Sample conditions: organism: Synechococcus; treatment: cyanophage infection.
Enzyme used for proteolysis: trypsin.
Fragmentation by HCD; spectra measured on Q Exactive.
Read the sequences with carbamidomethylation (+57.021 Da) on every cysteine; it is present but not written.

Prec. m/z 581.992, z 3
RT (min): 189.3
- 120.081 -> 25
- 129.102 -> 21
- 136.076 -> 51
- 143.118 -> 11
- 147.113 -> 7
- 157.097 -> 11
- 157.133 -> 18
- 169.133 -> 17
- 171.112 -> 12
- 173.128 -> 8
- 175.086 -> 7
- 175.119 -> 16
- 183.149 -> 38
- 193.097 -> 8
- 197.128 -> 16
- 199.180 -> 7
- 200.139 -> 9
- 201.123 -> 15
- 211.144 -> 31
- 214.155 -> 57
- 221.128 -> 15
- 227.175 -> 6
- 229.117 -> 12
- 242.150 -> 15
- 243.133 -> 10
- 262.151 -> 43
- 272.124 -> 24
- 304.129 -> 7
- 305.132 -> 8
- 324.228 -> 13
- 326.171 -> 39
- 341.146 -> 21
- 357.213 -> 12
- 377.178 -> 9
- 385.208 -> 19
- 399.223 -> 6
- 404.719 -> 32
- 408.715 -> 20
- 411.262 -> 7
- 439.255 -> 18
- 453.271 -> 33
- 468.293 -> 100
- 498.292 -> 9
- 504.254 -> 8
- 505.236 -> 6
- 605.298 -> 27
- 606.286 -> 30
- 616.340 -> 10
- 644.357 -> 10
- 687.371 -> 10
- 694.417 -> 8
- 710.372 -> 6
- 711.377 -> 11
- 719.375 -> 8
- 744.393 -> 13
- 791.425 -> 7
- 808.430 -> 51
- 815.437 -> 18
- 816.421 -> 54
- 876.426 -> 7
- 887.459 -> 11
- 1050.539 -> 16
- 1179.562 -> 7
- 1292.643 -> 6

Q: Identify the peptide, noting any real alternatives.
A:
1. GVDLIPVEIPGADPPVR 99%

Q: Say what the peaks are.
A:
| m/z | ion |
|---|---|
| 129.102 | a2 |
| 157.097 | b2 |
| 175.119 | y1 |
| 272.124 | b3 |
| 324.228 | int(LIP) |
| 326.171 | int(PVE) |
| 341.146 | int(PGAD) |
| 357.213 | a4 |
| 385.208 | b4 |
| 404.719 | y8²⁺ |
| 439.255 | int(DLIP) |
| 468.293 | y4 |
| 498.292 | b5 |
| 694.417 | b7 |
| 711.377 | y7 |
| 808.430 | y8 |

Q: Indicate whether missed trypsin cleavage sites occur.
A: No missed sites.

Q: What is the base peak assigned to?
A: That's y4 at m/z 468.293, in other words the last 4 residues (PPVR), charge 1+.

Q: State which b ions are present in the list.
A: b2, b3, b4, b5 and b7.

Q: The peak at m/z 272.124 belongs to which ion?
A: The peak at m/z 272.124 is assigned to b3, which represents the first 3 residues (GVD), charge 1+.